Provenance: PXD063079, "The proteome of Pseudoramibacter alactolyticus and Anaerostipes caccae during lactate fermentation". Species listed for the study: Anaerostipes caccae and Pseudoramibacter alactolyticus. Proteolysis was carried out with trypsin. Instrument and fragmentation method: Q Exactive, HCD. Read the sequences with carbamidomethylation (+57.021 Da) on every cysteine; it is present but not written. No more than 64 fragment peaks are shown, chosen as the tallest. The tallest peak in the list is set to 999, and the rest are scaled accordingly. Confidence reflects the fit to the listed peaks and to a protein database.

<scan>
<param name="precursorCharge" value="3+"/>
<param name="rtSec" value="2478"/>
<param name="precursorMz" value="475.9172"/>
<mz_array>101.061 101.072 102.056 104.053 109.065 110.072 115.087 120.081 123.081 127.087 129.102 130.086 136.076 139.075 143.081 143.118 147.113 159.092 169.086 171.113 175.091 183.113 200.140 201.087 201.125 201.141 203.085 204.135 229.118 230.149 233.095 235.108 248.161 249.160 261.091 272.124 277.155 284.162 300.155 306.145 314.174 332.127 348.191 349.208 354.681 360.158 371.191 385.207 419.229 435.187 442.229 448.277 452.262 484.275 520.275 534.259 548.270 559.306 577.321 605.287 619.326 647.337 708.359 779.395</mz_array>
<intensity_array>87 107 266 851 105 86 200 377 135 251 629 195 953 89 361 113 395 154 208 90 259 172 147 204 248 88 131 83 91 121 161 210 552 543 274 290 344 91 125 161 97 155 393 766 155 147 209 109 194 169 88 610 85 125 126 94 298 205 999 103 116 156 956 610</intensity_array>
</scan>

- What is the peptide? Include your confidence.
  LYAAEVAMEVTTK [firm, 99%]

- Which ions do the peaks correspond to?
  102.056 immonium E
104.053 immonium M
115.087 int. AA-CO
129.102 y1-H2O
130.086 y1-NH3
136.076 immonium Y
143.081 int. AA
143.118 int. VA-CO
147.113 y1
171.113 int. VA
175.091 int. AM-CO
183.113 int. VT-H2O
201.087 int. AE
201.125 int. VT
203.085 int. AM
229.118 int. EV
230.149 y2-H2O
233.095 int. ME-CO
235.108 int. YA
248.161 y2
249.160 a2
261.091 int. ME
272.124 int. AAE
277.155 b2
300.155 int. AEV
306.145 int. YAA
332.127 int. AME
348.191 b3
349.208 y3
354.681 y6++
360.158 int. MEV
371.191 int. AAEV
419.229 b4
435.187 int. YAAE
448.277 y4
520.275 a5
548.270 b5
559.306 y5-H2O
577.321 y5
647.337 b6
708.359 y6
779.395 y7

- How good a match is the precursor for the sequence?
  Calculation gives m/z 475.9146, hence an error of +5.4 ppm.

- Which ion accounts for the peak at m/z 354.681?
  Ion y6++ is the peak at m/z 354.681: the last 6 residues (MEVTTK), charge 2+.

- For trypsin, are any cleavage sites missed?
  No, none.